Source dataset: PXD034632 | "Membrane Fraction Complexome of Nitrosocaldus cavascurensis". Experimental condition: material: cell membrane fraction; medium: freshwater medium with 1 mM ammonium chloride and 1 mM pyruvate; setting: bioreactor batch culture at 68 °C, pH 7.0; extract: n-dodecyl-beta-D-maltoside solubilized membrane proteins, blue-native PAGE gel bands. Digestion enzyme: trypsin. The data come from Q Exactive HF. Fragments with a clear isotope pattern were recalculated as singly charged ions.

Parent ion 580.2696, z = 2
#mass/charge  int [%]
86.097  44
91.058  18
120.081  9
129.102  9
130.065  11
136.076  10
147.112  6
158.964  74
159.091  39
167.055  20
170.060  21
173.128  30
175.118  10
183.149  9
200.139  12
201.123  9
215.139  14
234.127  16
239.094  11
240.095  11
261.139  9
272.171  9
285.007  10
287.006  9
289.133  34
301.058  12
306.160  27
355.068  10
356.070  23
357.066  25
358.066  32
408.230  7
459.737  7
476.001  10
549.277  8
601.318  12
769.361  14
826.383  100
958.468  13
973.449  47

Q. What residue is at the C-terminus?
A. Arginine [R].

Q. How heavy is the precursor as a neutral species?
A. By the relation M = (m/z − 1.00728) × 2, M is 1158.525 Da.

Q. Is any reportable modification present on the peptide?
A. Nope.

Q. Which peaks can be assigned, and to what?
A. y7 at 826.383 | y8 at 973.449 | Imm-W at 159.091 | a2 at 306.160 | y6 at 769.361 | Imm-Y at 136.076 | y1 at 175.118 | Imm-F at 120.081 | y2 at 272.171 | y4 at 549.277

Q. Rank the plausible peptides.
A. WFGGYNYPR - 99%

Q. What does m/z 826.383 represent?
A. m/z 826.383 is y7: the last 7 residues (GGYNYPR), charge 1+.